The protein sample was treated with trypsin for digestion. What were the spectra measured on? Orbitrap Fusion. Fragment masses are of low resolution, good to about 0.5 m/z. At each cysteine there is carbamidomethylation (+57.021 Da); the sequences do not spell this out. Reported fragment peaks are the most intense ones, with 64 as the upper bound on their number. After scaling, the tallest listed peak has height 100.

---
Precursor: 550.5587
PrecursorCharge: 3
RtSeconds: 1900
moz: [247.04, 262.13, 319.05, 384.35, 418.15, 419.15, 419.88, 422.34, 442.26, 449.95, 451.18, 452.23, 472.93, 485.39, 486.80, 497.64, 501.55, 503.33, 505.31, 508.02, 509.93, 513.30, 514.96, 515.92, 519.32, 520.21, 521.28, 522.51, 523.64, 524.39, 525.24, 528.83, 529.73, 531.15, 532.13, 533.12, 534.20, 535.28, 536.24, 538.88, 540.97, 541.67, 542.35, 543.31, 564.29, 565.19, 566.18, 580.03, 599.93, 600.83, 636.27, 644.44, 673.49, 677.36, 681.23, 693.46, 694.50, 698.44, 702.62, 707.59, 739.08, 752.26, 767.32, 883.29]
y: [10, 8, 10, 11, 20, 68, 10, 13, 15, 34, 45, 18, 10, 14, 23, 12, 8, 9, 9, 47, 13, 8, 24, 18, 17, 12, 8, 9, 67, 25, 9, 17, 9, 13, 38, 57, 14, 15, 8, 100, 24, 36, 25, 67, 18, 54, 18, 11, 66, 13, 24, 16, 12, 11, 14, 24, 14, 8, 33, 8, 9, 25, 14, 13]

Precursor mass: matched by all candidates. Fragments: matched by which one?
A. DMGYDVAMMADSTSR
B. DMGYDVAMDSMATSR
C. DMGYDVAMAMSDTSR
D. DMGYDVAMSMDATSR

A

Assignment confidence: 99%
Peak identities: y2 +SR (262.13), y5 +DST (565.19), y6 +A (636.27), y7 +M (767.32), y7 2+ (384.35), y9 2+ +AM (485.39), y13 2+ (702.62), b2 +DM (247.04), b6 (681.23), b7 +A (752.26), b8 +M (883.29), b8 2+ (442.26), b9 2+ +M (508.02), b10 2+ +A (543.31), b12 2+ +DS (644.44), y8 2+ or y4 (449.95), y5 M+1 (566.18)